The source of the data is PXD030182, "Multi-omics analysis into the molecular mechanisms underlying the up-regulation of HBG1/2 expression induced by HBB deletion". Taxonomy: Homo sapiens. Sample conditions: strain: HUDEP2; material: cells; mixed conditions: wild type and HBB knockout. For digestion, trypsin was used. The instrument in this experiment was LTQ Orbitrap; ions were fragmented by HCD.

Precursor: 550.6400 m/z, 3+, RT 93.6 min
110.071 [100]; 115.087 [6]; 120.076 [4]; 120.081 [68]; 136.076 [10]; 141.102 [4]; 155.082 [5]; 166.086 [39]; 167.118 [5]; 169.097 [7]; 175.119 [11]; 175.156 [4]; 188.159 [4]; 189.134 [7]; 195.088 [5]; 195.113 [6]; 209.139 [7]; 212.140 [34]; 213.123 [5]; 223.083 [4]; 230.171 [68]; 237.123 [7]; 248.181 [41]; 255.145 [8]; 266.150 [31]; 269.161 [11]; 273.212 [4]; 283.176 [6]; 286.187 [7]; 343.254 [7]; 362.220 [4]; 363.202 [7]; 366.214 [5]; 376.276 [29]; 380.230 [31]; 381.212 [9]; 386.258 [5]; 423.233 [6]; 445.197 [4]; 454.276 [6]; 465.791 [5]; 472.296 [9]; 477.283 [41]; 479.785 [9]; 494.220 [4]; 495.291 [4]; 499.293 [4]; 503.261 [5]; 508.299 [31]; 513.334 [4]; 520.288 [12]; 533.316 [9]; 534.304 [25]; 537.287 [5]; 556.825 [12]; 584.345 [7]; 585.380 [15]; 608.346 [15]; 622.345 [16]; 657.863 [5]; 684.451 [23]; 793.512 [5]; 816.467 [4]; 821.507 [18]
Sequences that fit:
* [TMT6plex]-LELVHHGPMAVAF (firm)
PTMs: a TMT 6/10/11-plex tag on the N-terminus
Chemical formula: C74[13C]4H121N18[15N]O18S
Calculated monoisotopic mass: 1648.8962 Da
Mass error: +1.2 ppm
Matched intensity: 48%
Backbone bonds with an ion: 12 of 12
Source protein: Dipeptidyl peptidase 1 (CTSC, P53634)
Protein positions: 362-374
Precursor neutral mass: 1648.898 Da
Termini: one end was not made by the enzyme
Stretches of unproven order: none
Fragment annotation: 166.086 y1 | 237.123 y2 | 343.254 b1 | 472.296 b2 | 585.380 b3 | 684.451 b4 | 821.507 b5 | 479.785 b6++ | 508.299 b7++ | 556.825 b8++ | 622.345 b9++ | 657.863 b10++ | 499.293 b7-H2O++ | 793.512 a5 | 110.071 immonium H | 120.081 immonium F | 230.171 whole tag